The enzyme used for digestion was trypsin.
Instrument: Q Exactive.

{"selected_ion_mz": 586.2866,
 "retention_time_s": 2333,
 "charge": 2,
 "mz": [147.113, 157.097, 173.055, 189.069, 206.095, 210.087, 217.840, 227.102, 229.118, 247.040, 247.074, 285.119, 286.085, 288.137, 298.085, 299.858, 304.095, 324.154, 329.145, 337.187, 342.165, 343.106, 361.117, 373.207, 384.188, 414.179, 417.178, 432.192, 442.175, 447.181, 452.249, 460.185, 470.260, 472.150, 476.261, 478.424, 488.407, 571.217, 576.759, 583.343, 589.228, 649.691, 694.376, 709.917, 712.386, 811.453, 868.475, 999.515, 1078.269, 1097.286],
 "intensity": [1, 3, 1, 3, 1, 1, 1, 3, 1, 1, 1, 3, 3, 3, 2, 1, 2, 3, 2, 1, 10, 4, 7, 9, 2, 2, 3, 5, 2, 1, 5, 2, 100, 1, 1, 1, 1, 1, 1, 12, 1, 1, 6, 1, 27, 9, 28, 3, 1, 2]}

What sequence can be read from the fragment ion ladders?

Precursor (2+) at m/z 586.2866: neutral mass 1170.559 Da.

Stepping through the y ions from the C-terminus, beginning from water plus a proton (19.018):
y1 147.113: +128.095 = K
y3 373.207: +226.094 = a gap, perhaps E + P
y4 470.260: +97.053 = P
y5 583.343: +113.083 = L/I
y6 712.386: +129.043 = E
y7 811.453: +99.067 = V
y8 868.475: +57.022 = G
y9 999.515: +131.040 = M
The whole peptide (MH+) lies 172.05 above the last y ion, matching a gap, perhaps D + G

b ions, from the N-terminus, starting at a proton (1.007):
b2 173.055: +172.048 = a gap, perhaps D + G
b3 304.095: +131.040 = M
b4 361.117: +57.022 = G
b5 460.185: +99.068 = V
b6 589.228: +129.043 = E

Reading, N- to C-terminus: [gap 172.048]MGVELP[gap 226.094]K (unresolved stretches are given as masses). Any L could be I.

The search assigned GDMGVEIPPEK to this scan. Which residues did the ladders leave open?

GD weighs 172.048, for the gap of 172.048.
PE weighs 226.095, for the gap of 226.094.
Whole peptide: calculated 1170.559 Da, measured 1170.559.

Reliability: 99%
Ion assignments: 147.113 y1+ | 157.097 int(GV) | 173.055 b2+ | 189.069 int(MG) | 227.102 int(PE) | 229.118 int(VE) | 247.074 int(DM) | 286.085 b3-H2O+ | 288.137 int(MGV) | 304.095 b3+ | 324.154 int(PPE) | 343.106 b4-H2O+ | 361.117 b4+ | 373.207 y3+ | 417.178 int(MGVE) | 432.192 a5+ | 442.175 b5-H2O+ | 452.249 y4-H2O+ | 460.185 b5+ | 470.260 y4+ | 571.217 b6-H2O+ | 583.343 y5+ | 589.228 b6+ | 694.376 y6-H2O+ | 712.386 y6+ | 811.453 y7+ | 868.475 y8+ | 999.515 y9+